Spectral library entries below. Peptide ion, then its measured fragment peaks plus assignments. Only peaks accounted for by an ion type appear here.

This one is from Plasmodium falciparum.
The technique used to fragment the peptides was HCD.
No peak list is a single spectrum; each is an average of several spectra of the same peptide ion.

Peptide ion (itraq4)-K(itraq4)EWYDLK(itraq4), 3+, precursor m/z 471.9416
136.0759 37 imm Y
145.1087 27 tag ion
159.0919 22 imm W
209.1562 11 b1^2+
251.1038 3 YD-CO internal
273.2044 3 y1-H2O
273.6783 41 b2^2+
279.0981 3 YD internal
291.2152 96 y1
366.7184 27 b3^2+
386.2902 2 y2-H2O
404.2997 100 y2
417.3066 3 b1
448.2506 9 b4^2+
465.9390 6 parent-H2O^3+
501.3170 2 y3-H2O
505.7641 48 b5^2+
518.3558 3 a2
519.3269 37 y3
546.3497 13 b2
682.3910 19 y4
704.4350 4 a3
732.4310 4 b3
868.4735 5 y5
1010.5199 3 b5
Reliability: secure

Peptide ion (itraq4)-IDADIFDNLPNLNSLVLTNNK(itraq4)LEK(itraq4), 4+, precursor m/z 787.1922
200.1397 8 NL-CO internal
212.1034 52 PN internal
228.1346 11 NL internal
230.0774 13 DN internal
263.1030 20 FD internal
291.2157 30 y1
315.1669 11 LNS internal
325.1876 19 NLP internal
373.2215 14 b2
377.1463 10 FDN internal
420.2597 8 y2
439.2299 12 NLPN internal
444.2587 9 b3
533.3436 8 y3
559.2861 100 b4
567.8414 13 y7^2+
624.3832 30 y8^2+
662.3946 24 y15^3+
672.3705 98 b5
673.9175 26 y9^2+
730.4585 16 y10^2+
773.9764 20 y11^2+
819.4393 23 b6
830.9973 33 y12^2+
887.5432 13 y13^2+
934.4658 52 b7
944.5645 11 y14^2+
984.5660 36 y15-NH3^2+
993.0878 87 y15^2+
1033.6327 12 y6
1048.5090 57 b8
1134.6807 20 y7
1161.5956 15 b9
1247.7596 24 y8
1346.8302 11 y9
Reliability: secure

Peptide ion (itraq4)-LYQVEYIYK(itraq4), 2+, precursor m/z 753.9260
136.0759 27 imm Y
145.1088 71 tag ion
200.1400 4 QV-CO internal
201.1238 3 VE-CO internal
228.1348 4 QV internal
229.1187 6 VE internal
230.1985 20 a1
249.1603 5 YI-CO internal
258.1937 34 b1
265.1187 4 EY-CO internal
277.1556 4 YI internal
291.2156 88 y1
292.1300 11 YQ internal
293.1139 6 EY internal
357.1775 5 QVE internal
391.1987 3 YQV internal
392.1820 8 VEY internal
454.2795 100 y2
520.2424 6 YQVE internal
521.3220 16 a3
549.3168 65 b3
567.3639 32 y3
620.3915 6 a4
648.3859 25 b4
730.4280 30 y4
745.4176 7 parent-NH3^2+
777.4286 30 b5
841.4605 7 y5-H2O
859.4709 32 y5
958.5398 22 y6
1069.5753 6 y7-NH3
1086.5985 8 y7
1249.6614 13 y8
Reliability: secure

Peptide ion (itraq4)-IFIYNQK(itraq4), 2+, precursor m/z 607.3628
136.0757 16 imm Y
145.1087 30 tag ion
230.1978 6 a1
258.1924 6 b1
274.1878 5 y1-NH3
291.2148 100 y1
401.2641 15 y2-H2O
402.2463 40 y2-NH3
405.2605 16 b2
419.2741 10 y2
490.3515 22 a3
516.2894 12 y3-NH3
518.3456 26 b3
533.3164 61 y3
598.8520 17 parent-NH3^2+
679.3538 15 y4-NH3
681.4078 7 b4
696.3793 88 y4
809.4623 33 y5
939.5060 8 y6-NH3
956.5327 43 y6
Reliability: secure

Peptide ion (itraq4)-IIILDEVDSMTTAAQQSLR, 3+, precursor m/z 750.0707
143.0816 7 AA internal
145.1083 11 tag ion
158.0926 6 y1-NH3
173.0923 4 TA internal
175.1192 24 y1
183.1130 6 SL-H2O internal
185.0559 5 DS-H2O internal
201.1237 7 SL internal
203.0667 6 DS internal
217.0822 4 DE-CO internal
229.1187 8 LD internal
245.0773 15 DE internal
258.1939 16 b1
288.2039 8 y2
371.2788 45 b2
375.2357 19 y3
456.3686 12 a3
484.3631 73 b3
485.2843 4 y4-H2O
486.2673 6 y4-NH3
503.2940 23 y4
597.4477 40 b4
614.3259 8 y5-NH3
631.3537 40 y5
685.3645 6 y6-NH3
702.3910 83 y6
712.4748 75 b5
756.4029 5 y7-NH3
773.4287 66 y7
813.5232 8 a6
841.5175 100 b6
874.4764 57 y8
940.5888 18 b7
975.5237 59 y9
1055.6134 19 b8
1106.5646 8 y10
1124.6348 15 b9-H2O
1142.6451 9 b9
1193.5977 7 y11
1308.6237 7 y12
Reliability: secure

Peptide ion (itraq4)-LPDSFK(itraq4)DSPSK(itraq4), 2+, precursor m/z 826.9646
145.1093 69 tag ion
230.1964 20 a1
258.1913 35 b1
291.2133 14 y1
378.2441 3 y2
470.2715 20 b3
475.2986 24 y3
507.3040 2 SFK(itraq4) internal
544.3210 3 y4-H2O
546.3029 2 b7^2+
548.8155 2 y7^2+
557.3030 6 b4
562.3292 73 y4
592.3296 37 y8^2+
622.3289 7 DSFK(itraq4) internal
659.3463 2 y5-H2O
677.3547 13 y5
689.3646 7 y10-H2O^2+
698.3690 100 y10^2+
719.3812 7 PDSFK(itraq4) internal
817.9573 10 parent-H2O^2+
818.4586 13 parent-H2O^2+ isotope
834.4073 24 PDSFK(itraq4)D internal
948.5702 3 a6
949.5526 12 y6
976.5623 5 b6
1091.5940 39 b7
1096.6241 7 y7
1150.6274 2 a8
1160.6107 2 b8-H2O
1161.5991 2 b8-NH3
1165.6359 4 y8-H2O
1178.6344 5 b8
1183.6526 33 y8
1298.6815 8 y9
1377.7274 5 y10-H2O
1378.7141 4 y10-NH3
1395.7296 83 y10
Reliability: secure